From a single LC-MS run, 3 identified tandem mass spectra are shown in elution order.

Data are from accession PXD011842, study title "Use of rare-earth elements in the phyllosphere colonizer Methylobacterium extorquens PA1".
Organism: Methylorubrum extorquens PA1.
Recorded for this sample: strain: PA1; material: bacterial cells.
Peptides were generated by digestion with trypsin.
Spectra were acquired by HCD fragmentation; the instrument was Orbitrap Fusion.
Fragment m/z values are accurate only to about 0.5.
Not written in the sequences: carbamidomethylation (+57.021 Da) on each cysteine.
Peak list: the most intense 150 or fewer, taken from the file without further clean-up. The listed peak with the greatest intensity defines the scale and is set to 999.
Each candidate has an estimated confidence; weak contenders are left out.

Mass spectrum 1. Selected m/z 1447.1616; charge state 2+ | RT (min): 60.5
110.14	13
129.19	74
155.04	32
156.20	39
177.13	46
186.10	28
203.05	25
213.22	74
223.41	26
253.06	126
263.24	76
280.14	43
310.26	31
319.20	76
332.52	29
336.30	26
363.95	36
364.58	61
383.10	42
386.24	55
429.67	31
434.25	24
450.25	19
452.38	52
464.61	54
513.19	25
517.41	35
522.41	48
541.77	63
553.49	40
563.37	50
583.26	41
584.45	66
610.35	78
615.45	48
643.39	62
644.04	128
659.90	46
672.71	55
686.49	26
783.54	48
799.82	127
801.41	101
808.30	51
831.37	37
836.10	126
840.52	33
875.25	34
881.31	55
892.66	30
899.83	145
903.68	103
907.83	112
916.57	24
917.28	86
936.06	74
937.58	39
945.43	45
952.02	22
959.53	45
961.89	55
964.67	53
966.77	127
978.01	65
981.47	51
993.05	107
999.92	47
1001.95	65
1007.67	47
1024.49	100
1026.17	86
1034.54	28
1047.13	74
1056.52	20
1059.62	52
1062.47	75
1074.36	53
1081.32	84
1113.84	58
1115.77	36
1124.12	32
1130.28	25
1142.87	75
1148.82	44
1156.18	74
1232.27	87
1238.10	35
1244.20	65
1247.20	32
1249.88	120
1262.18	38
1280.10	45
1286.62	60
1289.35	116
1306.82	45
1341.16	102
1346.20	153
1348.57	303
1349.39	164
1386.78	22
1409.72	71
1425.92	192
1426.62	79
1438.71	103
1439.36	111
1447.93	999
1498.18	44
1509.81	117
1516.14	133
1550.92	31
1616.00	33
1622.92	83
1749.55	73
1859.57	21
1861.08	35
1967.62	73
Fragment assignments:
y3 +DGK	319.20
y9	1034.54
y12 +MML	1409.72
y14 +NV	1622.92
y23²⁺	1348.57
b3 +TPH	336.30
b7	881.31
b16	1859.57
y1-H2O	129.19
y2-H2O	186.10
y7-NH3	801.41
b4-NH3	434.25
H immonium	110.14
Leading candidate: TPHDEWDYAGVNVMMLSEQKDKDGK, 90%
Mass error: +1.0 ppm

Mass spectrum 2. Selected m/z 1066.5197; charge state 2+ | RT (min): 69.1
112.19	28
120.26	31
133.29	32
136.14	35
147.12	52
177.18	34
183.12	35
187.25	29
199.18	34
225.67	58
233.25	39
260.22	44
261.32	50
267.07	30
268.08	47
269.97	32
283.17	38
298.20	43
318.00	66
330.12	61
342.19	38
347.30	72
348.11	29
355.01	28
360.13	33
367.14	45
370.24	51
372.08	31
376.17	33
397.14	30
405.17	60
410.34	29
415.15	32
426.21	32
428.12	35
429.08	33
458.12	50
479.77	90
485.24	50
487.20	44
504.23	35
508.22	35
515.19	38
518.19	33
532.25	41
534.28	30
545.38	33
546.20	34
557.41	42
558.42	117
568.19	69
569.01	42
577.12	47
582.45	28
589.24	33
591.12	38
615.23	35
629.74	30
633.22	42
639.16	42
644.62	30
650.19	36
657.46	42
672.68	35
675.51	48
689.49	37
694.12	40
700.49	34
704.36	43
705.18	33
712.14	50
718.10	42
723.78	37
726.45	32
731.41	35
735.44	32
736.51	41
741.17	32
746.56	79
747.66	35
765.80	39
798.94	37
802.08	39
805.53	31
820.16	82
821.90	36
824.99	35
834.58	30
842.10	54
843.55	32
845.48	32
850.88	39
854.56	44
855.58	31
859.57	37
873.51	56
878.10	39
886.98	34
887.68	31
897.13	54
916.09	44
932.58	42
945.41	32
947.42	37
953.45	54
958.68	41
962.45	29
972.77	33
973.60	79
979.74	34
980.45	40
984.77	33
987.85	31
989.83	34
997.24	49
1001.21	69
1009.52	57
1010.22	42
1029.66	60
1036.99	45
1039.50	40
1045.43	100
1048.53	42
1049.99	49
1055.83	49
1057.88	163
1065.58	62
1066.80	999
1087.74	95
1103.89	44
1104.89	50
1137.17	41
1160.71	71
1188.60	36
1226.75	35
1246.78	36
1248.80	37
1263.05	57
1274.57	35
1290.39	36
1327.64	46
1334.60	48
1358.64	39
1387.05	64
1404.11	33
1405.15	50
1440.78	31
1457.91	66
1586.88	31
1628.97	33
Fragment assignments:
y1 +K	147.12
y4 +NQD	504.23
y6 +LE	746.56
y9 +DWL	1160.71
y12 +PSI	1457.91
y13 +E	1586.88
b6	675.51
b9 +PSI	972.77
b10 +D	1087.74
b14	1628.97
b2-NH3	183.12
b6-H2O	657.46
precursor-H2O²⁺	1057.88
y6 isotope	747.66
Leading candidate: KAMTNEPSIDWLLENQDK, 99%
Mass error: -0.3 ppm

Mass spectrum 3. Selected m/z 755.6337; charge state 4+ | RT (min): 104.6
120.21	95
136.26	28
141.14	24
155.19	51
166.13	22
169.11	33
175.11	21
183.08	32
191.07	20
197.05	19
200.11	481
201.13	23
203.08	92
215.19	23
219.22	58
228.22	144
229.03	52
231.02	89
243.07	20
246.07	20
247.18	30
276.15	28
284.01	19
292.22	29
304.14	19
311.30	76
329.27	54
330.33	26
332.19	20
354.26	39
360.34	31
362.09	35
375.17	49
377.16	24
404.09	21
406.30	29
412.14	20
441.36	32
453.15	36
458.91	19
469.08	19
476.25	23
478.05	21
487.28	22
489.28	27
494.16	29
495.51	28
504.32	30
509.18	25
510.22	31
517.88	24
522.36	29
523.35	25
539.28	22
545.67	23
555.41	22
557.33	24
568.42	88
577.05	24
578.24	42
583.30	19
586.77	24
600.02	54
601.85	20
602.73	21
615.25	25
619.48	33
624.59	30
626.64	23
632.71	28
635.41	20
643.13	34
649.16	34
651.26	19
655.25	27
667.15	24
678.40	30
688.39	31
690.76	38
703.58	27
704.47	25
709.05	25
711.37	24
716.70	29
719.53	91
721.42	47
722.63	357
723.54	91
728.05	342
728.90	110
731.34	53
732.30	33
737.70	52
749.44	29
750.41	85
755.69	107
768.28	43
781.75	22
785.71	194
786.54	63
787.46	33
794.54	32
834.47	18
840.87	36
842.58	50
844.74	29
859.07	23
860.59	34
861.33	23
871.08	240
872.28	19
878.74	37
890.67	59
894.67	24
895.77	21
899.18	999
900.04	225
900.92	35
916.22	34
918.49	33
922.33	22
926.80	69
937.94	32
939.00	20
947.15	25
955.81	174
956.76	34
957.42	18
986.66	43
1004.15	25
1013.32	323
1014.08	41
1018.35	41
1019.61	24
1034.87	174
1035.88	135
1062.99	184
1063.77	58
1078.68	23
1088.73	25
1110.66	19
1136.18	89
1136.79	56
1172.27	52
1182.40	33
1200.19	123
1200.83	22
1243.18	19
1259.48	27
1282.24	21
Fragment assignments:
y5	719.53
y12²⁺	728.05
y13²⁺ +D	785.71
y16²⁺ +GGI	899.18
y17²⁺ +L	955.81
y18²⁺ +D	1013.32
y19²⁺ +V	1062.99
y20²⁺ +F	1136.18
y22²⁺ +GA	1200.19
b2 +NI	228.22
b3 +T	329.27
b6 +EYG	678.40
b7 +A	749.44
b10 +FVD	1110.66
a2	200.11
y8 or b20-NH3²⁺	1034.87
F immonium	120.21
Y immonium	136.26
Leading candidate: NITEYGAFVDLGGIDGLLHVTDMAWRR, 99%
Mass error: +1.2 ppm
From protein: 30S ribosomal protein S1 (rpsA, A0A1S1P200)